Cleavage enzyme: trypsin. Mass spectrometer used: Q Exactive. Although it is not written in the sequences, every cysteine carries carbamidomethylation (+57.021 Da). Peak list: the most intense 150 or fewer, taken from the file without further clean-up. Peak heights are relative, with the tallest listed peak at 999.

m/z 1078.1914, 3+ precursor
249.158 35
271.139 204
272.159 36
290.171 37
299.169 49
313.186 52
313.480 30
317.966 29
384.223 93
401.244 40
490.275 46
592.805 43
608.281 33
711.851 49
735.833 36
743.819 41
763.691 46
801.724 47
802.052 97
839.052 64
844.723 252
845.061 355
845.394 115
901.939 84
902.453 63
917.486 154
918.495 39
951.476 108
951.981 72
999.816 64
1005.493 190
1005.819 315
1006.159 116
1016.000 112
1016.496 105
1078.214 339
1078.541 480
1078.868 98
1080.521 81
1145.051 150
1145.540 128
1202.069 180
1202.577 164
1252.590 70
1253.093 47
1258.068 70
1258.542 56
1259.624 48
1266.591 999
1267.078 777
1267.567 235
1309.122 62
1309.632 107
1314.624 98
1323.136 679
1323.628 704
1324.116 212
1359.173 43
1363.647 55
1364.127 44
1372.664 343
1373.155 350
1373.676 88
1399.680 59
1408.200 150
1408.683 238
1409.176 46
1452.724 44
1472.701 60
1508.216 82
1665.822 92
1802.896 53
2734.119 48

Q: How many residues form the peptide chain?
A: It has 31 residues.

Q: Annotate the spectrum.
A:
| m/z | ion |
|---|---|
| 290.171 | y3 +ALS |
| 490.275 | b4 |
| 917.486 | b9 |
| 1259.624 | b13 |
| 711.851 | b14^2 +Y |
| 1665.822 | b17 +GSV |
| 1802.896 | b18 +H |
| 901.939 | b18^2 |
| 951.476 | b19^2 +V |
| 1016.000 | b20^2 +E |
| 1080.521 | b21^2 +E |
| 1145.051 | b22^2 +E |
| 1202.069 | b23^2 +N |
| 1266.591 | b24^2 +E |
| 1323.136 | b25^2 +L |
| 1372.664 | b26^2 +V |
| 1408.200 | b27^2 +A |
| 272.159 | y3-H2O |
| 1314.624 | y12-NH3 |
| 592.805 | b12-H2O^2 |
| 1258.068 | b24-NH3^2 |
| 1363.647 | b26-H2O^2 |
| 1364.127 | b26-NH3^2 |
| 1399.680 | b27-NH3^2 |
| 249.158 | a2 |
| 271.139 | int. AQA |
| 299.169 | int. VAQ |
| 313.186 | int. QAL |
| 384.223 | int. AQAL |
| 918.495 | b9 13C |
| 951.981 | b19^2 13C |
| 1016.496 | b20^2 13C |
| 1202.577 | b23^2 13C |
| 1323.628 | b25^2 13C |
| 1373.155 | b26^2 13C |

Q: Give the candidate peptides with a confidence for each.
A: YIGRPTAASPSTGYGSVHVEEENELVAQALS, probable